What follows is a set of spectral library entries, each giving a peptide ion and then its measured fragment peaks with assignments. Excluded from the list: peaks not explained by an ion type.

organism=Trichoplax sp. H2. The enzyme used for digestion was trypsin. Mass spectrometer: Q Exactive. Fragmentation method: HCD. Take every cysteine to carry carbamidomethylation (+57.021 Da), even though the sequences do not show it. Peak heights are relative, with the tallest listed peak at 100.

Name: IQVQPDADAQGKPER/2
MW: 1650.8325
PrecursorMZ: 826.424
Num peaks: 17
175.1184 11 y1+
200.1388 3 internal QV-CO
225.1223 20 b2-NH3+
228.1341 16 internal QV
242.1492 100 b2+
341.2159 28 b3+
401.2132 23 y3+
469.2752 4 b4+
586.3336 6 y5+
592.2902 16 y11++
647.3152 4 y12-H2O++
647.8064 12 y12-NH3++
785.4317 13 y7+
971.4774 6 y9+
1183.5608 54 y11+
1311.6356 6 y12+
1410.6980 6 y13+
Probability: 99%

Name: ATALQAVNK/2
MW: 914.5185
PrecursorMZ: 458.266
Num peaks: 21
72.0814 41 imm(V)
74.0606 22 imm(T)
84.0448 9 imm(Q-NH3)
84.0813 65 imm(K-NH3)
86.0969 68 imm(L/I)
101.0714 10 imm(Q)
129.1022 100 y1-H2O+
130.0866 31 y1-NH3+
145.0968 69 a2+
147.1128 44 y1+
155.0814 48 b2-H2O+
173.0919 34 b2+
216.1343 7 y4++
226.1179 67 b3-H2O+
244.1290 6 b3+
261.1542 16 y2+
313.1859 5 internal ALQ
360.2240 5 y3+
431.2611 22 y4+
559.3187 9 y5+
672.4000 7 y6+
Probability: 99%

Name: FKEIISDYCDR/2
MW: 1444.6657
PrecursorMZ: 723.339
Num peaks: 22
102.0552 6 imm(E)
120.0808 22 imm(F)
129.1119 6 imm(R)
136.0756 41 imm(Y)
175.1193 43 y1+
183.1127 19 internal IS-H2O
201.1228 38 internal IS
259.1445 13 b2-NH3+
276.1704 75 b2+
371.2283 7 internal KEI
387.2012 7 b3-H2O+
405.2129 41 b3+
518.2958 26 b4+
613.2375 32 y4+
631.3801 8 b5+
649.8009 20 y10++
728.2649 8 y5+
815.2975 70 y6+
928.3799 72 y7+
1041.4628 61 y8+
1152.4969 12 y9-H2O+
1170.5056 100 y9+
Probability: 99%

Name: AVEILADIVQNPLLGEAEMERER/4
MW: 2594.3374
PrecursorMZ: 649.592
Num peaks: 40
183.1482 20 internal PL-CO
185.1275 7 internal LA
199.1796 11 internal IL-CO
201.1222 16 internal VE-CO
211.1430 20 internal PL
215.1377 21 internal EI-CO
227.1738 9 internal IL
228.1329 11 internal VQ
229.1168 12 internal VE
243.1070 11 internal QN
243.1324 14 internal EI
300.1535 76 b3+
324.2259 8 internal PLL
338.2040 8 internal EIL-H2O
356.2176 6 internal EIL
385.2422 11 a4+
399.2225 6 internal ADIV
413.2369 32 b4+
460.2594 6 y3+
460.7151 6 y7++
477.2390 8 y12+++
526.3214 11 b5+
553.7456 26 y9++
597.3611 6 b6+
610.2853 36 y10++
666.8301 11 y11++
706.8441 6 y12-NH3++
712.3829 18 b7+
715.3546 100 y12++
763.8604 5 y13-NH3++
772.3754 57 y13++
825.4689 10 b8+
827.3947 6 y14-H2O++
827.8926 31 y14-NH3++
836.4039 42 y14++
885.9382 29 y15++
942.4852 9 y16++
999.9938 16 y17++
1035.5131 17 y18++
1089.4584 5 y9-NH3+
Probability: 99%

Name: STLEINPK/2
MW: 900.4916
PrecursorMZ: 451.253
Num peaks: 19
70.0657 29 imm(P)
74.0607 12 imm(T)
84.0448 14 imm(E-H2O)
84.0812 20 imm(K-NH3)
86.0968 100 imm(L/I)
87.0558 6 imm(N)
102.0555 6 imm(E)
129.1022 32 y1-H2O+
130.0863 9 y1-NH3+
147.1127 18 y1+
161.0918 18 a2+
171.0764 7 b2-H2O+
189.0863 18 b2+
226.1555 3 y2-H2O+
244.1646 18 y2+
284.1612 3 b3-H2O+
471.2921 10 y4+
600.3340 11 y5+
713.4202 8 y6+
Probability: 99%

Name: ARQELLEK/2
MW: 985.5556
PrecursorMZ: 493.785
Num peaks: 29
84.0449 16 imm(E-H2O)
84.0813 63 imm(K-NH3)
86.0970 74 imm(L/I)
101.0713 2 imm(Q)
101.1077 3 imm(K)
102.0554 33 imm(E)
129.1023 83 y1-H2O+
129.1122 2 imm(R)
130.0864 61 y1-NH3+
147.1128 100 y1+
211.1188 8 b2-NH3+
215.1398 2 internal EL-CO
227.1754 3 internal LL
228.1455 2 b2+
243.1318 3 internal EL
258.1444 48 y2-H2O+
276.1551 27 y2+
299.6686 7 b5++
389.2405 7 y3+
468.2227 2 b4-NH3+
484.7778 10 precursor-H2O++
485.2457 30 b4+
502.3217 3 y4+
581.3027 2 b5-NH3+
598.3308 47 b5+
683.4198 17 a6+
711.4144 47 b6+
812.4608 9 a7+
840.4581 31 b7+
Probability: 98%